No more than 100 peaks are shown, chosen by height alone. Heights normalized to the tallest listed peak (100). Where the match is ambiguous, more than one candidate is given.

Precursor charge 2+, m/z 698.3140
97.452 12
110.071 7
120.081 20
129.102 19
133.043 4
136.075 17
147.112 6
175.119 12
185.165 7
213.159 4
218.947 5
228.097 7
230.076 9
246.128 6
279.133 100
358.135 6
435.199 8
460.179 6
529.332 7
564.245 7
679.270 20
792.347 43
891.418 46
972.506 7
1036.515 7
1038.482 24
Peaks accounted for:
imm F 120.081
y1 175.119
VL-CO internal 185.165
VL internal 213.159
ND internal 230.076
b4 358.135
y3 435.199
y4 564.245
y5 679.270
y6 792.347
y7 891.418
y8 1038.482
Rank 1: GANDFVLDEMER
Reliability: 0.99
Runners-up: n/a
Chemical formula: C58H90N16O22S; Precursor error: -0.1 ppm; Explained intensity: 50%; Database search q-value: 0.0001; Protein match: T-complex protein 1 subunit alpha (PBANKA_0916200, A0A509AI32); Location: 377-388

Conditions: Protease used: trypsin. Data acquired on Q Exactive Plus.